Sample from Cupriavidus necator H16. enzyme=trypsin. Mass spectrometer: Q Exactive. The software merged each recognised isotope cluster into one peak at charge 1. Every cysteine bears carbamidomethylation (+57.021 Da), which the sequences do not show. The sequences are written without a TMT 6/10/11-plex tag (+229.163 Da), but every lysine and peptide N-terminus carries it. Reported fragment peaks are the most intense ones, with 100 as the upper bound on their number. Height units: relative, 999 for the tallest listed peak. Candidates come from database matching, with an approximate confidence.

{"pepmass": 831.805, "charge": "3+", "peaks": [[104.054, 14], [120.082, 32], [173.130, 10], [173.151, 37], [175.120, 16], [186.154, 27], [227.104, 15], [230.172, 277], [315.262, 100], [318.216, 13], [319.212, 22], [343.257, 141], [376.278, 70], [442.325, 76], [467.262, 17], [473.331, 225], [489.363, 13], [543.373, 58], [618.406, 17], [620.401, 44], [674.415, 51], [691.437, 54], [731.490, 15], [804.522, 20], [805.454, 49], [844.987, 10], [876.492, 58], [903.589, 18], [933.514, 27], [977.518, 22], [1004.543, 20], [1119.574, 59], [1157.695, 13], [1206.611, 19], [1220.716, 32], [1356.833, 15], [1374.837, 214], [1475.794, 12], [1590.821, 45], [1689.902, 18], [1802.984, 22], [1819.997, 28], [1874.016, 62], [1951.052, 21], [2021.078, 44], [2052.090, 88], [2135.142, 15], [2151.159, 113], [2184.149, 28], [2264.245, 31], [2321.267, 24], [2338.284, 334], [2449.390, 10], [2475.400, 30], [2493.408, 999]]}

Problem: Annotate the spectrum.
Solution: 376.278 = y(1) +K, 473.331 = y(2) +P, 620.401 = y(3) +F, 691.437 = y(4) +A, 804.522 = y(5) +I, 903.589 = y(6) +V, 1374.837 = y(10), 844.987 = y(14) 2+, 1819.997 = y(15) +M, 1951.052 = y(16) +M, 2052.090 = y(17) +T, 2151.159 = y(18) +V, 343.257 = b(1) +I, 442.325 = b(2) +V, 543.373 = b(3) +T, 674.415 = b(4) +M, 805.454 = b(5) +M, 876.492 = b(6) +A, 933.514 = b(7) +G, 1004.543 = b(8) +A, 1119.574 = b(9) +D, 1206.611 = b(10) +S, 1475.794 = b(12) +IR, 1590.821 = b(13) +D, 1689.902 = b(14) +V, 1802.984 = b(15) +I, 1874.016 = b(16) +A, 2021.078 = b(17) +F, 1157.695 = y(8)-NH3, 1356.833 = y(10)-H2O, 315.262 = a(1), 2493.408 = p, 104.054 = imm M, 120.082 = imm F, 230.172 = tag ion

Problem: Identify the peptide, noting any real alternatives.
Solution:
#1 IVTMMAGADSIRDVIAFPK (0.99)

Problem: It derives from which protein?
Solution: Aspartate--tRNA(Asp/Asn) ligase (aspS, Q0KEG8), residues 548 to 566.